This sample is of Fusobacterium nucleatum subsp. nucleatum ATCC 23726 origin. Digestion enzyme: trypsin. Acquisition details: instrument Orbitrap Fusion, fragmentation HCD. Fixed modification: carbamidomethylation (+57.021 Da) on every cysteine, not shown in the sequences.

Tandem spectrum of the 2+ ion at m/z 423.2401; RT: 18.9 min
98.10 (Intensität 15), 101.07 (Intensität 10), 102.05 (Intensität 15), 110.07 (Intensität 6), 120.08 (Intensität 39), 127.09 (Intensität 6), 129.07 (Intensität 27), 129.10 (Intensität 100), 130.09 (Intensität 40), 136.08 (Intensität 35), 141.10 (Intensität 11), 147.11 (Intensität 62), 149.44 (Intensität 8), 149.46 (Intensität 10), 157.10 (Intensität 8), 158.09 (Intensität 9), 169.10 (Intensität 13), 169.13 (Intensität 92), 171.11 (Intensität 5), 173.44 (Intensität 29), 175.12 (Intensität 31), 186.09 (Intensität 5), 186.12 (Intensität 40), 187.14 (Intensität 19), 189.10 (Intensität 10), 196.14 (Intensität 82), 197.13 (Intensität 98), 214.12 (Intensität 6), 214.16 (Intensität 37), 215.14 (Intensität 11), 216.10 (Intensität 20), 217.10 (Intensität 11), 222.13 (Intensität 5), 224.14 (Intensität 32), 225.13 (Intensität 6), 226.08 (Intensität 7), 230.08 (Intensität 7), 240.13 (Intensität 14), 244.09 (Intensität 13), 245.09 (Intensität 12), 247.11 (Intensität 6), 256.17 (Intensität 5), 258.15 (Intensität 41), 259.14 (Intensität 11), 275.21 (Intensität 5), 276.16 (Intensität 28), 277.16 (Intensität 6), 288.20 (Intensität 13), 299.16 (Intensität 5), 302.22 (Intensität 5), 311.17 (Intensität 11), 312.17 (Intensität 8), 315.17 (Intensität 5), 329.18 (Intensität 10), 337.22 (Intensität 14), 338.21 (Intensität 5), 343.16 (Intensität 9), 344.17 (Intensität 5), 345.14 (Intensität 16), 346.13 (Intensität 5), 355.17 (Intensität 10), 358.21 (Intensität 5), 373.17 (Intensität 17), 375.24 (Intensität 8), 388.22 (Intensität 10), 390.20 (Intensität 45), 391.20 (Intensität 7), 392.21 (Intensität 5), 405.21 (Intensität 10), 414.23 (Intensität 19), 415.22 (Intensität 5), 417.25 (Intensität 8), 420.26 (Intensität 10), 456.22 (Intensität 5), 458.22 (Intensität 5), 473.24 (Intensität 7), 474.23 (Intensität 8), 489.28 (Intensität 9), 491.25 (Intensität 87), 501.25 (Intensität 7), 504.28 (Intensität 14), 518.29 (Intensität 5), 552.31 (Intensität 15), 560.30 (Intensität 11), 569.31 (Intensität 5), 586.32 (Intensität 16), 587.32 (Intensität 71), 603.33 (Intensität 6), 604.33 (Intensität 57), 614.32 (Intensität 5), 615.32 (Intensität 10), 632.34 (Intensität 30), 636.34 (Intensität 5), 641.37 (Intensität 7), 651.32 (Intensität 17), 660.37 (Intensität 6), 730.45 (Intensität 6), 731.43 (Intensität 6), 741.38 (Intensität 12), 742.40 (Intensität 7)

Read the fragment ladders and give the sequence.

A precursor at m/z 423.2401 with charge 2+ means a neutral mass of 844.466 Da.

In the y series, reading runs from the C-terminus and begins at water plus a proton (19.018):
y1 147.11: +128.09 = K
y2 276.16: +129.05 = E
y3 390.20: +114.04 = N
y4 491.25: +101.05 = T
y5 604.33: +113.08 = L/I
Gap from the last y ion to MH+: 241.14 = possibly L/I + Q (order not shown)

Combined: <241.14>LTNEK. These steps give only the mass of each gap. L stands for leucine or isoleucine, which have the same mass.

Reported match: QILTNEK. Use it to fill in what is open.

QI accounts for the 241.14 gap (calc. 241.143).
Peptide mass: 844.465 Da (calculated).

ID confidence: 0.98
Marked peaks: {"101.07": "a1", "102.05": "Imm-E", "129.10": "y1-H2O", "130.09": "y1-NH3", "147.11": "y1", "214.16": "a2", "224.14": "b2-H2O", "258.15": "y2-H2O", "276.16": "y2", "337.22": "b3-H2O", "338.21": "b3-NH3", "345.14": "internal-TNE", "373.17": "y3-NH3", "390.20": "y3", "414.23": "precursor-H2O^2", "458.22": "internal-LTNE", "473.24": "y4-H2O", "474.23": "y4-NH3", "491.25": "y4", "552.31": "b5-H2O", "586.32": "y5-H2O", "604.33": "y5"}